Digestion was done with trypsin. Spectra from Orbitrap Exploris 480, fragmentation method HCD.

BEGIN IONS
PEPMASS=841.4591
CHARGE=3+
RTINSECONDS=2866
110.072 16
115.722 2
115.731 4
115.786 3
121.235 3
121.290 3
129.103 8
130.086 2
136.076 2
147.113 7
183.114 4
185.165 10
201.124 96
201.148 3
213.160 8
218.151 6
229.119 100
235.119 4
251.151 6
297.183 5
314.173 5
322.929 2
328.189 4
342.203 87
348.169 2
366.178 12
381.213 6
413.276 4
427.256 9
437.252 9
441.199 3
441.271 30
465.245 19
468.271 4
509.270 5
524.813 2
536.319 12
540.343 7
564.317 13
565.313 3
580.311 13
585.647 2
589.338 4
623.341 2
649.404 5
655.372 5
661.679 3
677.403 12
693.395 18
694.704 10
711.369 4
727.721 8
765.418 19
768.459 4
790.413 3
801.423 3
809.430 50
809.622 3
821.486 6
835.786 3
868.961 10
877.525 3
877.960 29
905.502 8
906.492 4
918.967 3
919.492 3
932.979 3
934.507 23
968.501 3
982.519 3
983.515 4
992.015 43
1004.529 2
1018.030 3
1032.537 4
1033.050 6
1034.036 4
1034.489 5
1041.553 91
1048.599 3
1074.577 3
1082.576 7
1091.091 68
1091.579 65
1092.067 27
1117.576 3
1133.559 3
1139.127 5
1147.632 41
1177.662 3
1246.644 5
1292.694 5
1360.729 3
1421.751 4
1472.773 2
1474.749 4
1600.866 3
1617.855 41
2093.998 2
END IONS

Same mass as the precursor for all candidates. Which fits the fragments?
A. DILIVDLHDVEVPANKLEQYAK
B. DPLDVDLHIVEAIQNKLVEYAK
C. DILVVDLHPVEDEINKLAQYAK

DILVVDLHPVEDEINKLAQYAK, labeled C.

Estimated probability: 99%
What each peak is:
  110.072 imm(H)
  129.103 y1-H2O
  130.086 y1-NH3
  136.076 imm(Y)
  147.113 y1
  185.165 int(LV-CO)
  201.124 a2
  213.160 int(LV)
  218.151 y2
  229.119 b2
  235.119 int(HP)
  251.151 int(LH)
  314.173 int(VVD)
  328.189 int(VDL)
  342.203 b3
  366.178 int(DLH)
  381.213 y3
  413.276 a4
  427.256 int(LVVD)
  441.199 int(PVED)
  441.271 b4
  465.245 int(VDLH)
  468.271 y8++
  509.270 y4
  524.813 y9++
  540.343 b5
  580.311 y5
  589.338 y10++
  655.372 b6
  693.395 y6
  711.369 y12++
  727.721 y19+++
  765.418 y20+++
  768.459 b7
  809.430 y14++
  821.486 y7
  835.786 prec-NH3+++
  868.961 y15-H2O++
  877.960 y15++
  905.502 b8
  906.492 b16-H2O++
  934.507 y16++
  983.515 y17-NH3++
  992.015 y17++
  1032.537 y18-H2O++
  1033.050 y18-NH3++
  1041.553 y18++
  1082.576 y19-NH3++
  1091.091 y19++
  1139.127 y20-NH3++
  1147.632 y20++
  1177.662 y10
  1292.694 y11
  1421.751 y12
  1474.749 b13
  1617.855 y14